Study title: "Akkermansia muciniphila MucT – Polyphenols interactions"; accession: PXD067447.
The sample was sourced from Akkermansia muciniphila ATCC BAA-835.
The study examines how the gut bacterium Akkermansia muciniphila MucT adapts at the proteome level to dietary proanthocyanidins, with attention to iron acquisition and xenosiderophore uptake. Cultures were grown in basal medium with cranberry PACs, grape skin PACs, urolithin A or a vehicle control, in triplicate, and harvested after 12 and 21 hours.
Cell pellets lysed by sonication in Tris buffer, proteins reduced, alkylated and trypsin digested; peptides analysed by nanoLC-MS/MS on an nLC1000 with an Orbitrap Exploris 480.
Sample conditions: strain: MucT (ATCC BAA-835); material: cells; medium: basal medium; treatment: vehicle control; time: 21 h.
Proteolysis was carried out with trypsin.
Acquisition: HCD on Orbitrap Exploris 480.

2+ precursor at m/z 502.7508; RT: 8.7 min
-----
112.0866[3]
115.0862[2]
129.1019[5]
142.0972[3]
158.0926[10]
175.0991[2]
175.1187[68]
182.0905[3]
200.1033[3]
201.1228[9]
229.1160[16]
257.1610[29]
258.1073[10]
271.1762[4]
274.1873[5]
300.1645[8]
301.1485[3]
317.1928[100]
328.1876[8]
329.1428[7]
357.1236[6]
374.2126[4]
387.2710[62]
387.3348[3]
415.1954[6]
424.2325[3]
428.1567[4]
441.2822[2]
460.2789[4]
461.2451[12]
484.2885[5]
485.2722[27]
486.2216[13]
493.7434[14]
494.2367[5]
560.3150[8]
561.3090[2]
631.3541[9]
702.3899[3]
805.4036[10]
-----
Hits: {"QACAAVGQTR": "99%"}
Mods: none | Chemical formula: C39H69N15O14S | Mass error: +0.1 ppm | Matched intensity: 32% | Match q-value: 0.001 | Source protein: Glutamate 5-kinase (proB, B2UNZ7) | Position in protein: 69-78 | Observed mass: 1003.487 Da | Order taken from the database: Q1-A2, G7-T9
Annotated peaks:
-----
112.0866[3] (immonium R-NH3)
115.0862[2] (?)
129.1019[5] (?)
142.0972[3] (?)
158.0926[10] (y1-NH3)
175.0991[2] (?)
175.1187[68] (y1)
182.0905[3] (b2-H2O)
200.1033[3] (b2)
201.1228[9] (?)
229.1160[16] (?)
257.1610[29] (?)
258.1073[10] (?)
271.1762[4] (?)
274.1873[5] (?)
300.1645[8] (?)
301.1485[3] (?)
317.1928[100] (?)
328.1876[8] (?)
329.1428[7] (?)
357.1236[6] (b4-NH3)
374.2126[4] (?)
387.2710[62] (?)
387.3348[3] (?)
415.1954[6] (?)
424.2325[3] (?)
428.1567[4] (b5-NH3)
441.2822[2] (?)
460.2789[4] (?)
461.2451[12] (y4)
484.2885[5] (?)
485.2722[27] (?)
486.2216[13] (?)
493.7434[14] (precursor-H2O++)
494.2367[5] (precursor-NH3++)
560.3150[8] (y5)
561.3090[2] (?)
631.3541[9] (y6)
702.3899[3] (y7)
805.4036[10] (y8)
-----